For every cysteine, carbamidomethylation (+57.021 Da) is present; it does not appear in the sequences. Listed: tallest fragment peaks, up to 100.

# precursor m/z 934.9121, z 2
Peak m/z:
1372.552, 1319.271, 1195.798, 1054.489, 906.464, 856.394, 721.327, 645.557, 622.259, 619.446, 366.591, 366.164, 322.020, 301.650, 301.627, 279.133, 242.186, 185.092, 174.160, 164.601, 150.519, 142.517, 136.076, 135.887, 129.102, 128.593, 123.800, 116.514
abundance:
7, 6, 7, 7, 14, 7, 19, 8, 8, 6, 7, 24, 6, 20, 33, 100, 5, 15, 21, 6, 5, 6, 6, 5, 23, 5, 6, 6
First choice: YTGHYVYTSGCTISPY
Est. probability: 90%
PTMs: only the fixed ones
Formula: C85H117N19O27S
Precursor mass error: +0.5 ppm
Explained intensity: 46%
Protein's organism: Xenopus laevis
Matched peaks: 279.133 [y(2)], 366.164 [y(3)], 622.259 [b(5)], 721.327 [b(6)], 1372.552 [b(12)-H2O], 185.092 [SP internal], 136.076 [Y immonium]

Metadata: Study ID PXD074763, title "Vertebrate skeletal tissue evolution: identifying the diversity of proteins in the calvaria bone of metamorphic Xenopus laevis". Species of origin: Xenopus laevis. The study characterises the protein composition of calvaria (frontoparietal) bone from metamorphic Xenopus laevis tadpoles, to compare variation between sister proteins produced by gene duplication. Bone matrix proteins were extracted sequentially with guanidine (E1) and then EDTA (E2) and analysed by shotgun proteomics. Experimental condition: material: calvaria bone (frontoparietal); time: stage NF60 (metamorphic tadpole). The digestion used trypsin. Run on Q Exactive HF-X. Fragment m/z values are singly charged equivalents where a charge could be assigned, and as recorded otherwise.